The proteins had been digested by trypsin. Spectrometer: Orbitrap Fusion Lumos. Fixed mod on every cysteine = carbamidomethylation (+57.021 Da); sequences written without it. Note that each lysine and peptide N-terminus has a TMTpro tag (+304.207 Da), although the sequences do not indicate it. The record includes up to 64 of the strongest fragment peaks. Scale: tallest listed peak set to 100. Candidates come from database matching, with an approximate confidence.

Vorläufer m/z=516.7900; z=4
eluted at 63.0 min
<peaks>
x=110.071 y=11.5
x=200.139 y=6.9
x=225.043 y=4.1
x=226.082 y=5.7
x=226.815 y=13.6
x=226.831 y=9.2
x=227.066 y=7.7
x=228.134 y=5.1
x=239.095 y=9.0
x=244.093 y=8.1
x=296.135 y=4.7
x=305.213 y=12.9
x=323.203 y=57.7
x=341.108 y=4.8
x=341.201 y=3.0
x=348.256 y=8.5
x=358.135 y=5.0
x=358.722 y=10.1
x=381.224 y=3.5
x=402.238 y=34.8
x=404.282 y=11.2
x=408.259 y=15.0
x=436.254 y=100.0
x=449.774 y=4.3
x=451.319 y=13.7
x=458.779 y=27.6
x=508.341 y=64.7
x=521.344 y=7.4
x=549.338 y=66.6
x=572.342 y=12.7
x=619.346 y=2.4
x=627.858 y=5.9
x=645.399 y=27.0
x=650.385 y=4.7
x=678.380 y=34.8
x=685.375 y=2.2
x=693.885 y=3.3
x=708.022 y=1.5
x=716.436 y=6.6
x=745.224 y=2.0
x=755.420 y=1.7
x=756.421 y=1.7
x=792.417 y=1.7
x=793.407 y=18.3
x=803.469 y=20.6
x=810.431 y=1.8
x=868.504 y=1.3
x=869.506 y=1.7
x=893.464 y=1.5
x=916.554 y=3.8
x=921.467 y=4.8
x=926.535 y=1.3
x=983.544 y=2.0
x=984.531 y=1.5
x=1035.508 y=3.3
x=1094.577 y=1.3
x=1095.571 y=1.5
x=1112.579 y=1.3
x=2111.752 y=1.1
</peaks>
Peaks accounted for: [(110.071, "imm(H)"), (200.139, "NL-CO internal"), (228.134, "NL internal"), (244.093, "DQ internal"), (296.135, "SAH internal"), (305.213, "tag ion"), (323.203, "y3++"), (358.135, "DQN internal"), (358.722, "y4++"), (402.238, "y5++"), (408.259, "a1"), (436.254, "b1"), (449.774, "y6-H2O++"), (451.319, "y1"), (458.779, "y6++"), (508.341, "y2"), (521.344, "a2"), (549.338, "b2"), (572.342, "y8++"), (627.858, "y9-NH3++"), (645.399, "y3"), (650.385, "a3"), (678.380, "b3"), (685.375, "y10-NH3++"), (693.885, "y10++"), (716.436, "y4"), (793.407, "b4"), (803.469, "y5"), (916.554, "y6"), (921.467, "b5"), (1035.508, "b6")]
ID: MLEDQNLISAHGK (confidence 99%)
Modifications: only the fixed ones | Molecular formula: C77[13C]14H152N20[15N]4O27S | Calculated mass: 2063.1331 Da | Share of listed intensity explained: 85% | Backbone bonds with an ion: 12 of 12 | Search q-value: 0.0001 | Residues the ladder does not order: none